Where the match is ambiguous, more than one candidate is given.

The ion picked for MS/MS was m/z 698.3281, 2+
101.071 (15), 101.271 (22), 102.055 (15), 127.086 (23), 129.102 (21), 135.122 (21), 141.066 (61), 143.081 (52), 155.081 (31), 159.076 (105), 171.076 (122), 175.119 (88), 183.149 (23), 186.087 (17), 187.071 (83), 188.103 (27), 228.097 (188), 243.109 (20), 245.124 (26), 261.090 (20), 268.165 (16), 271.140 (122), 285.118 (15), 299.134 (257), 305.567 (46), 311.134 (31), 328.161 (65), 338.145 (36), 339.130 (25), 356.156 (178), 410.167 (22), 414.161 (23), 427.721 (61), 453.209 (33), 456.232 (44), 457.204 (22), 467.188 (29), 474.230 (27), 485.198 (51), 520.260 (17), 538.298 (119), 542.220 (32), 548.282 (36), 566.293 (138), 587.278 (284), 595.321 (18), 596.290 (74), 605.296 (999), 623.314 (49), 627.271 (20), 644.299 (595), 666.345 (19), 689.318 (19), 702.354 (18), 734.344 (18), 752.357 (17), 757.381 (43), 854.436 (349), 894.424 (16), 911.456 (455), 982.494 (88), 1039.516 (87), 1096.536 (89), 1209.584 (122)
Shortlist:
1. GEP[Oxidation]GGAGPIGP[Oxidation]P[Oxidation]GER 75%
2. something unlisted 25%
Measured neutral mass: 1394.642 Da
Peaks accounted for: 175.119: y1; 474.230: y4; 587.278: y5; 644.299: y6; 757.381: y7; 854.436: y8; 427.721: y8++; 911.456: y9; 456.232: y9++; 982.494: y10; 1039.516: y11; 520.260: y11++; 1096.536: y12; 1209.584: y13; 605.296: y13++; 187.071: b2; 414.161: b5; 485.198: b6; 542.220: b7; 752.357: b9; 457.204: y4-NH3; 627.271: y6-NH3; 894.424: y9-NH3; 596.290: y13-H2O++; 339.130: b4-H2O; 467.188: b6-H2O; 734.344: b9-H2O; 159.076: a2; 689.318: precursor-H2O++; 127.086: int. GP-CO; 143.081: int. P[Oxidation]G-CO; 155.081: int. GP; 171.076: int. P[Oxidation]G; 186.087: int. GGA; 228.097: int. P[Oxidation]GG; 243.109: int. GGAG; 268.165: int. GPI; 299.134: int. P[Oxidation]GGA; 356.156: int. P[Oxidation]GGAG; 453.209: int. P[Oxidation]GGAGP; 102.055: Imm-E

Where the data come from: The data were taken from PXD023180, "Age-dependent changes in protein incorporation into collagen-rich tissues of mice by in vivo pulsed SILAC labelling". Taxonomy: Mus musculus. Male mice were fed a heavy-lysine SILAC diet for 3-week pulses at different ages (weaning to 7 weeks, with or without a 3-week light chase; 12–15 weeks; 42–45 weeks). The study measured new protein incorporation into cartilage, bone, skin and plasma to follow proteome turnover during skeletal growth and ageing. The sample: treatment: pulsed SILAC heavy lysine diet. The proteins had been digested by trypsin. How were the ions fragmented? By HCD.